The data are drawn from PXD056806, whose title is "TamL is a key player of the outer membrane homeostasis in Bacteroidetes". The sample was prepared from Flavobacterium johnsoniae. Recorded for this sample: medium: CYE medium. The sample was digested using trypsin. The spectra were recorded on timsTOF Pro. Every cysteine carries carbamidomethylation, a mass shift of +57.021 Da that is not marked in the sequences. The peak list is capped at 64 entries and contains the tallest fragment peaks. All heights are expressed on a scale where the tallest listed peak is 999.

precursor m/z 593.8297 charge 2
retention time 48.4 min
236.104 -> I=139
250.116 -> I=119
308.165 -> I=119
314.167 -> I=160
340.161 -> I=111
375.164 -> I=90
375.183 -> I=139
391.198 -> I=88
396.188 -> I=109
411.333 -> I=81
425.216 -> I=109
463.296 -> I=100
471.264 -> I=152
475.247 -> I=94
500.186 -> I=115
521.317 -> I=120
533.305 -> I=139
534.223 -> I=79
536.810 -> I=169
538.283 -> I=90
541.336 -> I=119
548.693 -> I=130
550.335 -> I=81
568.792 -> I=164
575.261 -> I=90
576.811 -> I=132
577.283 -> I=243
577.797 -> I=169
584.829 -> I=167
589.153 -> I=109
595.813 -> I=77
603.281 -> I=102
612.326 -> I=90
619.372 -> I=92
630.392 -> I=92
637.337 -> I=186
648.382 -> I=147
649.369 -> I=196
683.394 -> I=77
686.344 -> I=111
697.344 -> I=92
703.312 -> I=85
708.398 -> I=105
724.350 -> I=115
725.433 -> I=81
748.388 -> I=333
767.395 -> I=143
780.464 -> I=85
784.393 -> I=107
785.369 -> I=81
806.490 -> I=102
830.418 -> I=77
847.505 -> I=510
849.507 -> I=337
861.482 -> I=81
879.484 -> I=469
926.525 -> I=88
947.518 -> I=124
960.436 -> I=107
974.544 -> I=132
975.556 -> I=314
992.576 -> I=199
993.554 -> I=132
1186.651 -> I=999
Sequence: NPQPSIIYVR
Confidence: probable
Calculated mass: 1185.6506 Da; Matched intensity: 27%; Residues the ladder does not order: P4-I6, I7-R10
Peak annotations:
340.161 → b3
533.305 → y4-17
536.810 → y9^2
550.335 → y4
584.829 → precursor-18^2
637.337 → b6
847.505 → y7
975.556 → y8
1186.651 → precursor